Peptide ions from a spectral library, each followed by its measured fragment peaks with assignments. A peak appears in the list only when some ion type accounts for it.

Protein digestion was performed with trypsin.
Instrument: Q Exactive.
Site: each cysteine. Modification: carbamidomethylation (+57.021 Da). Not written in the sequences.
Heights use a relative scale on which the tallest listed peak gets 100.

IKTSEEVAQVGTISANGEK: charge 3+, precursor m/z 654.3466
147.1138	16.51 (y1)
200.1037	16.75 (int AQ)
242.1861	10.35 (b2)
333.1774	9.73 (y3)
429.7240	11.20 (b8²⁺)
447.2247	10.03 (y4)
493.7617	8.98 (b9²⁺)
518.2590	14.53 (y5)
588.2673	11.15 (y6-NH3)
605.2921	62.83 (y6)
688.3514	17.91 (b6)
718.3776	27.42 (y7)
787.4214	29.35 (b7)
819.4300	21.51 (y8)
840.4438	4.93 (b8-H2O)
858.4464	54.13 (b8)
876.4454	100.00 (y9)
957.5076	17.11 (y10-H2O)
968.5110	5.29 (b9-H2O)
975.5110	29.49 (y10)
986.5204	43.34 (b9)
1085.5737	8.73 (b10)
Estimated confidence: very strong, 99%

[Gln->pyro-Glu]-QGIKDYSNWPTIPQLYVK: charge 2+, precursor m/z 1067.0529
147.1127	12.51 (y1)
226.1192	16.67 (int PQ)
246.1814	10.88 (y2)
339.2046	21.57 (int IPQ)
409.2487	20.73 (y3)
410.2442	4.05 (b4)
502.2699	16.85 (int PQLY)
507.2599	5.28 (b5-H2O)
522.3311	6.25 (y4)
525.2695	17.64 (b5)
601.3400	6.61 (int PQLYV)
650.3930	4.68 (y5)
685.3335	3.64 (b12-NH3²⁺)
688.3356	17.52 (b6)
747.4418	100.00 (y6)
889.4121	5.87 (b8)
961.5734	4.45 (y8)
1047.4888	12.66 (a9)
1057.4734	4.18 (b9-H2O)
1058.4391	4.61 (b9-NH3)
1058.6451	58.89 (y9)
1075.4785	21.58 (b9)
1244.7037	6.37 (y10)
1256.5732	4.75 (b11-NH3)
1358.7313	6.17 (y11)
1368.6598	13.11 (b12-H2O)
1369.6517	15.27 (b12-NH3)
1386.6729	25.63 (b12)
1445.7869	5.84 (y12)
1608.8458	5.03 (y13)
Estimated confidence: very strong, 99%

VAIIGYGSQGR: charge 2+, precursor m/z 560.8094
86.0973	87.11 (imm(L/I))
136.0763	2.18 (imm(Y))
143.1185	11.93 (a2)
157.1343	3.02 (int AI-CO)
171.1135	41.04 (b2)
175.1198	2.45 (y1)
185.1295	3.05 (int AI)
199.1813	19.17 (int II-CO)
227.1763	6.76 (int II)
232.1413	1.94 (y2)
284.1979	40.23 (b3)
298.2139	1.34 (int AII)
334.1671	1.29 (y6²⁺)
355.2335	1.89 (int AIIG)
360.2002	2.16 (y3)
369.2873	3.39 (a4)
391.1996	2.21 (int IGYG)
397.2842	1.27 (b4)
419.2163	2.05 (y8²⁺)
447.2318	4.06 (y4)
487.2302	1.22 (y5-NH3)
504.2538	20.09 (y5)
667.3188	20.07 (y6)
706.3311	1.31 (y7-H2O)
707.3197	2.77 (y7-NH3)
724.3405	100.00 (y7)
820.3979	1.35 (y8-NH3)
837.4246	58.54 (y8)
950.5098	11.62 (y9)
1021.5489	5.56 (y10)
Estimated confidence: very strong, 99%

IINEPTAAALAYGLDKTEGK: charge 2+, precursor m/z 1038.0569
199.1809	23.25 (a2)
216.0983	7.24 (int NE-CO)
226.0839	5.63 (int NE-H2O)
227.1030	4.40 (int EP)
227.1761	18.79 (b2)
244.0937	32.57 (int NE)
341.1478	5.23 (int NEP)
341.2184	28.98 (b3)
357.1795	6.27 (int INE)
470.2640	26.54 (b4)
562.3217	8.67 (y5)
677.3514	8.55 (y6)
803.4279	48.78 (y16²⁺)
847.4556	32.81 (y8)
858.9568	7.42 (y17-H2O²⁺)
867.9447	6.08 (y17²⁺)
881.4733	5.54 (b9)
924.9733	19.46 (y18²⁺)
1010.5116	32.23 (y9)
1081.5677	29.76 (y10)
1194.6407	29.79 (y11)
1265.6934	33.23 (y12)
1336.7163	36.01 (y13)
1407.7568	7.35 (y14)
1508.7858	9.33 (y15)
1605.8542	100.00 (y16)
1848.9456	6.95 (y18)
Estimated confidence: very strong, 99%

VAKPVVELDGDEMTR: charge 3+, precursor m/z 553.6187
143.1186	16.44 (a2)
145.0614	3.49 (int DG-CO)
169.1342	10.85 (int PV-CO)
171.1137	12.87 (b2)
173.0565	8.04 (int DG)
175.1198	16.43 (y1)
197.1294	23.39 (int PV)
200.1399	5.75 (int AK)
201.1247	7.10 (int VE-CO)
229.1193	14.21 (int VE)
259.1418	4.15 (y2-NH3)
276.1677	15.31 (y2)
288.0838	5.61 (int DGD)
296.1982	15.12 (int PVV)
299.2098	3.64 (b3)
325.2246	6.71 (int KPV)
362.2252	8.66 (b7²⁺)
407.2088	26.44 (y3)
425.2412	21.77 (int PVVE)
467.3375	4.75 (a5)
495.3314	19.85 (b5)
518.2417	7.63 (y4-H2O)
536.2526	44.75 (y4)
538.3267	4.37 (int PVVEL)
594.3998	21.81 (b6)
651.2793	20.73 (y5)
680.8284	4.24 (y12²⁺)
705.4321	4.84 (b7-H2O)
708.3014	88.96 (y6)
723.4431	45.43 (b7)
744.8753	4.67 (y13²⁺)
805.3171	11.61 (y7-H2O)
823.3287	100.00 (y7)
918.4032	6.08 (y8-H2O)
936.4126	25.66 (y8)
1047.4426	6.65 (y9-H2O)
1065.4583	10.42 (y9)
1164.5260	4.61 (y10)
Estimated confidence: very strong, 99%